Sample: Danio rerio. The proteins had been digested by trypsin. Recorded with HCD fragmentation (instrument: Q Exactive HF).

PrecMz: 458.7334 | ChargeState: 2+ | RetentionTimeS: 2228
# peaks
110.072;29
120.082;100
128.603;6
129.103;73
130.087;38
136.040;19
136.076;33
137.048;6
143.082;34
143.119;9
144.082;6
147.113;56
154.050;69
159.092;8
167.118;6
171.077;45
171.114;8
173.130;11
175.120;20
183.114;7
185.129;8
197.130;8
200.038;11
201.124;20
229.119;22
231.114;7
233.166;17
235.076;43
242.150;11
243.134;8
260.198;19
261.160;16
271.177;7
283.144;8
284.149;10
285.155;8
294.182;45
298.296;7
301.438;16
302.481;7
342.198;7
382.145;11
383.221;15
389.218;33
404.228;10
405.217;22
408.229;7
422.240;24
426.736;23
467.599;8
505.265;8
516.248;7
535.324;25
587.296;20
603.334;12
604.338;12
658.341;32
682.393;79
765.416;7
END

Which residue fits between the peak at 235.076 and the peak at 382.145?
With a residue mass of 147.068, phenylalanine (F) matches the gap of 147.069.

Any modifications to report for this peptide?
Yes. Modification entry: oxidation on M2.

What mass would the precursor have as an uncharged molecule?
Result 915.452 Da; calc: (m/z − 1.00728) × 2.

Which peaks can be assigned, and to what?
120.082 immonium F | 129.103 y1-H2O | 130.087 y1-NH3 | 147.113 y1 | 171.077 b2-CH4SO | 235.076 b2 | 294.182 y2 | 382.145 b3 | 389.218 int FIQ | 404.228 y3-H2O | 405.217 y3-NH3 | 422.240 y3 | 426.736 precursor-CH4SO++ | 535.324 y4 | 682.393 y5

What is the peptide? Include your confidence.
SM(+15.99)FIQFK (0.99)

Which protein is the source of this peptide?
Cubilin (cubn, A0A8M9PME6), residues 912 to 918.